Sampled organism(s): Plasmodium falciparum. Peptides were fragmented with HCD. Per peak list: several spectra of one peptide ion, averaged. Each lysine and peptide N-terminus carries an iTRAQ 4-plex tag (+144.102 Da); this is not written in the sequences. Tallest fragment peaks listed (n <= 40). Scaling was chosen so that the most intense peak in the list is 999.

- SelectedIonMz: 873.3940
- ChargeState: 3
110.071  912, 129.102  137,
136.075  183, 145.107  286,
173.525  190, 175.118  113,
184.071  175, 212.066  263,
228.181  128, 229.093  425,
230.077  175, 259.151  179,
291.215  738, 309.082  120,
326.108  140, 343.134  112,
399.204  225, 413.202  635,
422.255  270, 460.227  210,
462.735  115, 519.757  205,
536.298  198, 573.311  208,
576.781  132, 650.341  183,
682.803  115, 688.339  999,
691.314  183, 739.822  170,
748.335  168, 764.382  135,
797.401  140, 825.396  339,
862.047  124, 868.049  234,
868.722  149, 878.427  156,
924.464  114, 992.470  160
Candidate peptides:
1. NSNLDHVNNNDNMNNNNNMK (confidence 0.99)
Elemental formula: C96[13C]6H164N36[15N]2O39S2; Calculated monoisotopic mass: 2617.1601 Da; Intensity explained: 78%; Backbone bonds with an ion: 17 of 19; Order not shown by the fragments: S2-N3, N10-D11
Labelled peaks: 688.339 (b_5) | 110.071 (H immonium) | 291.215 (y_1) | 413.202 (b_6++) | 229.093 (int. NN) | 825.396 (b_6) | 145.107 (whole tag) | 422.255 (y_2) | 460.227 (b_3) | 573.311 (b_4) | 519.757 (b_8++) | 536.298 (y_3) | 650.341 (y_4) | 691.314 (b_11++) | 259.151 (b_1) | 230.077 (int. ND) | 739.822 (b_12-NH3++) | 748.335 (b_12++) | 992.470 (y_7) | 878.427 (y_6) | 797.401 (a_6) | 764.382 (y_5) | 576.781 (b_9++) | 462.735 (b_7++) | 682.803 (b_11-NH3++) | 924.464 (b_7) | 343.134 (int. NNN)